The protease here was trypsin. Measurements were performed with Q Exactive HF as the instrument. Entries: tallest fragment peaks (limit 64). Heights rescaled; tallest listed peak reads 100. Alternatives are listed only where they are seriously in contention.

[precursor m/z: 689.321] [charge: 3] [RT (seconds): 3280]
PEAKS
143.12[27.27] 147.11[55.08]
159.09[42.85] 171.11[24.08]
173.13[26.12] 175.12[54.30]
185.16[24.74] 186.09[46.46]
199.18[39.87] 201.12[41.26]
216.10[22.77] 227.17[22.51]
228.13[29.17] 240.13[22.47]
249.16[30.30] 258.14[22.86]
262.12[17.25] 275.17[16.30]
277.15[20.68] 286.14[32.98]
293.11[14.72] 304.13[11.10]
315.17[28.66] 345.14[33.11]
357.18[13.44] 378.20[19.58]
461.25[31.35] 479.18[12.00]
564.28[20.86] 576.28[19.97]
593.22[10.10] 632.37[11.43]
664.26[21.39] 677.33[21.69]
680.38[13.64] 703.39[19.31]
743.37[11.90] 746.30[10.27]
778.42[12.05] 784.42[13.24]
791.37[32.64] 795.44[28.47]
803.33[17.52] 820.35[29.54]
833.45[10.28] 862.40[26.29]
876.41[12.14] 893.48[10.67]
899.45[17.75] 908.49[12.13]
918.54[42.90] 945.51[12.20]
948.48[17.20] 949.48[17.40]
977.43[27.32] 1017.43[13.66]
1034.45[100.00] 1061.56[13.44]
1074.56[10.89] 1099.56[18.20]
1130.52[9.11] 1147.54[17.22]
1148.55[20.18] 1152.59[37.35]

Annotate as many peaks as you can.
147.11 y1, 275.17 y2, 461.25 y3, 576.28 y4, 677.33 y5, 791.37 y6, 862.40 y7, 977.43 y8, 1034.45 y9, 1147.54 y10, 186.09 b2, 593.22 b5, 664.26 b6, 820.35 b8, 258.14 y2-NH3, 1017.43 y9-NH3, 746.30 b7-NH3, 803.33 b8-NH3, 228.13 internal AVG, 286.14 internal LGD, 357.18 internal EAVG, 479.18 internal YDEA, 159.09 immonium W, 1148.55 y10 13C

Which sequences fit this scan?
1) ANYDEAVGVLGDANTDWQK | 99%

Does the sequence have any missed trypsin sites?
None were missed.